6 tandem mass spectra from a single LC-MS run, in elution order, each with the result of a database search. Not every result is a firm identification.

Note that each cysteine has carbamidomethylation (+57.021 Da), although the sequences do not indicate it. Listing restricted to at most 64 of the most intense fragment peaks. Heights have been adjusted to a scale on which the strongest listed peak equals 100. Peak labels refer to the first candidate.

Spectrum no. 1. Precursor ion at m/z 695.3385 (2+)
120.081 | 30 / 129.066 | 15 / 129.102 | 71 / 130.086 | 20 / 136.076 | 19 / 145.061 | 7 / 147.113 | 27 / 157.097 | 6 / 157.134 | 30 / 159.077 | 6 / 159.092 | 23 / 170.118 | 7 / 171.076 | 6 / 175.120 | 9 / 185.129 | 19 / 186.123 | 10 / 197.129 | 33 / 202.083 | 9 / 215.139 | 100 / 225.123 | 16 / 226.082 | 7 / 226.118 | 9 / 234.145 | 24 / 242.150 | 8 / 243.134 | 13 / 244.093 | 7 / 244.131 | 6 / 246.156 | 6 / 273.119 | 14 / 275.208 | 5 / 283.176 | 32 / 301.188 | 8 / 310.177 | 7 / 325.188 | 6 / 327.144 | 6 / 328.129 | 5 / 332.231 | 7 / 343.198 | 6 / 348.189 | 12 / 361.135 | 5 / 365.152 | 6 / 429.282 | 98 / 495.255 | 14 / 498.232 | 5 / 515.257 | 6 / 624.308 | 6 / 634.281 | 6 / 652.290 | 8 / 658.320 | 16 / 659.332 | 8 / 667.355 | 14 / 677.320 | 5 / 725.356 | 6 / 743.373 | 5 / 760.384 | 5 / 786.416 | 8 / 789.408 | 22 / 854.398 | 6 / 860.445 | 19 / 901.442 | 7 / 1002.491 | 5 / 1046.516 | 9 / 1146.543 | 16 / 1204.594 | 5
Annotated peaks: y1 147.113, y2 234.145, y3 348.189, y4 495.255, y5 658.320, y6 786.416, y7 901.442, y8 1002.491, y10 1146.543, b2 243.134, y1-H2O 129.102, y1-NH3 130.086, b2-H2O 225.123, a2 215.139, int GSTD 361.135, Imm-F 120.081, Imm-Y 136.076
Match: EIGSTDKYFNSK as its M+1 isotope
Certainty: 99%
Monoisotopic mass: 1387.6620 Da | Intensity explained: 42% | Residues whose order the peaks leave open: E1-I2, G3-S4

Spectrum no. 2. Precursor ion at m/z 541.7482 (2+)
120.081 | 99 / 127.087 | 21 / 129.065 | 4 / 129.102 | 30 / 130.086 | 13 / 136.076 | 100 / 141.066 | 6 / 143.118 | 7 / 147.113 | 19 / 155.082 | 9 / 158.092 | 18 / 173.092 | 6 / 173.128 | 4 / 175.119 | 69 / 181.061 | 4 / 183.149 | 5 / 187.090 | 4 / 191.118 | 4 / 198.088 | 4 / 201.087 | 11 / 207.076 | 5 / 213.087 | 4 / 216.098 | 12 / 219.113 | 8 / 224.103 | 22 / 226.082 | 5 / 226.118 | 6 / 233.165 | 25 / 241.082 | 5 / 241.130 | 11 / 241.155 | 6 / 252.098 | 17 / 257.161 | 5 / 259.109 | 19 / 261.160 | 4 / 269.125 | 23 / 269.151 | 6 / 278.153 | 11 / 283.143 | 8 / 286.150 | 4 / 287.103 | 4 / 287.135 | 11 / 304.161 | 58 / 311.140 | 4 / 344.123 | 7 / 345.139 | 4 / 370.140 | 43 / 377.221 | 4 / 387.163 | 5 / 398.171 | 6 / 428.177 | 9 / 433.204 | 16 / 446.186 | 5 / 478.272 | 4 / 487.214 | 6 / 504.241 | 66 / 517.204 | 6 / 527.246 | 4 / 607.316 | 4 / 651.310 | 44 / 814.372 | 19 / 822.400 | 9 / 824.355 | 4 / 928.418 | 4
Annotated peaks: y1 175.119, y2 304.161, y3 433.204, y4 504.241, y5 651.310, y6 814.372, y7 928.418, b1 155.082, b2 269.125, y1-NH3 158.092, y2-H2O 286.150, y2-NH3 287.135, y4-NH3 487.214, b2-NH3 252.098, a1 127.087, a2 241.130, int AE-CO 173.092, int FA-CO 191.118, int AE 201.087, int FA 219.113, int YF-CO 283.143, int YF 311.140, Imm-F 120.081, Imm-Y 136.076
Match: (+26.02)-QNYFAEER
Certainty: 90%
Monoisotopic mass: 1081.4829 Da | Precursor error: -0.9 ppm | Intensity explained: 64% | Residues whose order the peaks leave open: none

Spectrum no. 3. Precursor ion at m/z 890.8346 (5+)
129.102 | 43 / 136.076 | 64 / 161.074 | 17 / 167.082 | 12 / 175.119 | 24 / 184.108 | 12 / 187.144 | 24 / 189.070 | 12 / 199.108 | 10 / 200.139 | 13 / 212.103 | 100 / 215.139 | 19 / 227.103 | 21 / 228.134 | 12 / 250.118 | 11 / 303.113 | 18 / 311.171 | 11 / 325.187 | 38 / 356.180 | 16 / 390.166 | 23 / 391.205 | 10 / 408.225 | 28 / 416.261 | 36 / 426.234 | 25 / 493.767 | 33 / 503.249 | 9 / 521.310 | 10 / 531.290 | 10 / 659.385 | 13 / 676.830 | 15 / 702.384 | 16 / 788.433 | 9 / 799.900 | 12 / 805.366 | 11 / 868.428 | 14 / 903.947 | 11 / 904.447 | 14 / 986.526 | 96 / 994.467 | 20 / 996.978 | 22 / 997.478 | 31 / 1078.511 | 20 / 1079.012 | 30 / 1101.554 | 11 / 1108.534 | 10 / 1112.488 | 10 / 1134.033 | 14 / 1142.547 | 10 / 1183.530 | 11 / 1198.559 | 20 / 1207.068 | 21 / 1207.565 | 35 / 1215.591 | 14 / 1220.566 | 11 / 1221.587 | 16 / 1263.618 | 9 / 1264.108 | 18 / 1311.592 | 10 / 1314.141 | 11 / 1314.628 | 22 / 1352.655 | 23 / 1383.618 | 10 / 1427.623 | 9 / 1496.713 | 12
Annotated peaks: y1 175.119, y3 416.261, y4 531.290, y5 659.385, y6 788.433, y8 986.526, y8++ 493.767, y9 1101.554, y10 1215.591, y11 1352.655, y11++ 676.830, y13++ 799.900, y14++ 868.428, y15++ 903.947, y17++ 996.978, y18++ 1078.511, y19++ 1142.547, y20++ 1207.068, y21++ 1263.618, y22++ 1314.141, b2 189.070, b3 303.113, b9 994.467, b11 1220.566, b12 1383.618, b13 1496.713, y10-NH3 1198.559, y19-NH3++ 1134.033, a2 161.074, int PN-CO 184.108, int LT-CO 187.144, int PT 199.108, int KA 200.139, int PN 212.103, int LT 215.139, int PE 227.103, int NL 228.134, int LPN 325.187, int PEY 390.166, int KAPE 426.234, int PEYL 503.249, Imm-Y 136.076, y15++ iso1 904.447, y17++ iso1 997.478, y18++ iso1 1079.012, y20++ iso1 1207.565
Match: GMNYSELKAPEYLPNLTIEQYGEAHFVHNDPTEKDIQR as its M+3 isotope
Certainty: 95%
Monoisotopic mass: 4446.1227 Da | Intensity explained: 79% | Residues whose order the peaks leave open: G1-M2, Y4-A9, P10-E11, P14-L16, G22-E23, F26-V27, P31-T32, I36-Q37

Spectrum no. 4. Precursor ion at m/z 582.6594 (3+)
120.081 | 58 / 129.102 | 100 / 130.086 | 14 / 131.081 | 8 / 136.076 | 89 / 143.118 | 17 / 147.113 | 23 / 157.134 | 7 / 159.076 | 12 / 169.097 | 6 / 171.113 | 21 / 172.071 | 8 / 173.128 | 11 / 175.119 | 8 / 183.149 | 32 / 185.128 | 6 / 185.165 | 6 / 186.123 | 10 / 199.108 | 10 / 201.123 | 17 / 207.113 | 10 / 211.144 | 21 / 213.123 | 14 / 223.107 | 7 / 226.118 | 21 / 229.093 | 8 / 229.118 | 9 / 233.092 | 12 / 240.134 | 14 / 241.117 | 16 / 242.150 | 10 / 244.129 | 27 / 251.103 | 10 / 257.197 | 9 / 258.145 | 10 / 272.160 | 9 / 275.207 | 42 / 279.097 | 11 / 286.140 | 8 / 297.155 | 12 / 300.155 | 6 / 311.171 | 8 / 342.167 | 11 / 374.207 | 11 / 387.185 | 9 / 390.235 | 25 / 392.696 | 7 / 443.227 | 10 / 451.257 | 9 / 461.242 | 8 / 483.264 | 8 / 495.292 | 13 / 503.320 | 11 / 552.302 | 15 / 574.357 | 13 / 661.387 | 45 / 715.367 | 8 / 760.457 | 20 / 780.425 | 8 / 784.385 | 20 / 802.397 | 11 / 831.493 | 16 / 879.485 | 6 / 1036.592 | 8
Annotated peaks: y1 147.113, y2 275.207, y3 390.235, y4 503.320, y5 574.357, y6 661.387, y7 760.457, y8 831.493, b2 199.108, b3 342.167, b5 552.302, b6 715.367, b7 802.397, y1-H2O 129.102, y1-NH3 130.086, y2-H2O 257.197, b7-H2O 784.385, a2 171.113, int AVS-H2O 240.134, int AVS 258.145, int SLA 272.160, int AID 300.155, int PIY 374.207, int SAID 387.185, int PE(+14.02)PI 451.257, int PIYS 461.242, Imm-Y 136.076
Match: TPE(+14.02)PIYSLAVSAIDKK
Certainty: 80%

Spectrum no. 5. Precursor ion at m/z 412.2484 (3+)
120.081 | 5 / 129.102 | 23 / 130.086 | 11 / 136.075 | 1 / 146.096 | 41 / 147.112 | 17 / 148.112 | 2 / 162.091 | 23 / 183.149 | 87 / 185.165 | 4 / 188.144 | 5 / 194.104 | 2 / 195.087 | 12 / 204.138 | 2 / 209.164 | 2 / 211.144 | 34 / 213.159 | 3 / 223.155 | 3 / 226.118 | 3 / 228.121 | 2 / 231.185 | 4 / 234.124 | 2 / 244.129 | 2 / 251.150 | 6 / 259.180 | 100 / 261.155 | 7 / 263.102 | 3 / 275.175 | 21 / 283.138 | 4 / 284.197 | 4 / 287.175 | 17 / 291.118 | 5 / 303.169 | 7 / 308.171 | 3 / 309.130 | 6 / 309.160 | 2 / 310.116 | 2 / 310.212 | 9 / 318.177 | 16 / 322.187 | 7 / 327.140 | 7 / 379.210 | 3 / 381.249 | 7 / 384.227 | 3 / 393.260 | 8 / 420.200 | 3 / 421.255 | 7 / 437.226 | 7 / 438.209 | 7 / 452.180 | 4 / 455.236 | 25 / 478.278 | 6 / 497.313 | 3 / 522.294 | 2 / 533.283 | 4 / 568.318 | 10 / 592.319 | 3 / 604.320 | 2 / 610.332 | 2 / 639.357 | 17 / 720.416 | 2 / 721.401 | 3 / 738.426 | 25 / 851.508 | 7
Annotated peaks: y1 147.112, y2 261.155, y3 318.177, y4 455.236, y4++ 228.121, y5 568.318, y6 639.357, y7 738.426, y8 851.508, b2 287.175, b3 384.227, b4 497.313, y1-H2O 129.102, y1-NH3 130.086, y2-NH3 244.129, y4-H2O 437.226, y4-NH3 438.209, y7-NH3 721.401, a1 146.096, a2 259.180, int LP-CO 183.149, int IV-CO 185.165, int HG 195.087, int LP 211.144, int IV 213.159, int LH-CO 223.155, int LH 251.150, int IVA 284.197, int LHG 308.171, int HGN 309.130, int PIV 310.212, int ALH 322.187, int ALHG 379.210, int PIVA 381.249, int VALH 421.255, Imm-F 120.081
Match: (+26.02)-FLPIVALHGNK
Certainty: 85%
Monoisotopic mass: 1233.7234 Da | Precursor error: -0.0 ppm | Intensity explained: 80% | Residues whose order the peaks leave open: F1-L2

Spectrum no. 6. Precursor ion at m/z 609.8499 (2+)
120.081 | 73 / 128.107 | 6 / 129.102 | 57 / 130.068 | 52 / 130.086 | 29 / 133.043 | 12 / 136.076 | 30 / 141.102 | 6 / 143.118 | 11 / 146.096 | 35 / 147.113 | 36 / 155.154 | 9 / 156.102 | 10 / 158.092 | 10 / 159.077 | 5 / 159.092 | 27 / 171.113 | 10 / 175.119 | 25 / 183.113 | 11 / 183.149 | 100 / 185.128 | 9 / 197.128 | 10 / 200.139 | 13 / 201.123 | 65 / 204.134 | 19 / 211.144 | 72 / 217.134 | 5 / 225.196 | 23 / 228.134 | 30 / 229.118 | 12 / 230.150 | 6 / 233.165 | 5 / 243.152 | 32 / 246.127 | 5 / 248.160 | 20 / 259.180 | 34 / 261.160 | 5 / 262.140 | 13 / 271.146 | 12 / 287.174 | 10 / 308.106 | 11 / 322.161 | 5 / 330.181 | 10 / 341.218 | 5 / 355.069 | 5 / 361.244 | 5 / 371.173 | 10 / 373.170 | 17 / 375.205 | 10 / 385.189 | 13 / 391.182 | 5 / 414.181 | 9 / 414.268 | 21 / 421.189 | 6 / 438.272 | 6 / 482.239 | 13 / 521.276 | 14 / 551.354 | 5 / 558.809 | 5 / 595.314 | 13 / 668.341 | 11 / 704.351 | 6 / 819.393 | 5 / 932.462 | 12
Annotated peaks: y1 147.113, y2 248.160, y3 361.244, y4 521.276, y5 668.341, b2 211.144, b4 438.272, b5 551.354, y1-H2O 129.102, y1-NH3 130.086, y2-H2O 230.150, a2 183.149, int LNL 341.218, int NLF 375.205, int LFC 421.189, Imm-F 120.081, Imm-C(cam) 133.043
Match: (+26.02)-LALNLFCITK
Certainty: 90%
Monoisotopic mass: 1217.6842 Da | Precursor error: +0.8 ppm | Intensity explained: 40% | Residues whose order the peaks leave open: L1-A2, L3-N4

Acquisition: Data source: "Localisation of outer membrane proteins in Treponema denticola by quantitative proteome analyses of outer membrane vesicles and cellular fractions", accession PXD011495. The sample derives from Treponema denticola ATCC 35405. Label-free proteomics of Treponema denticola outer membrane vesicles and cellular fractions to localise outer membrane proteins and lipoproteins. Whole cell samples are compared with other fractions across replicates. Sample conditions: strain: ATCC 35405. The proteins underwent trypsin digestion. Acquisition instrument: Q Exactive.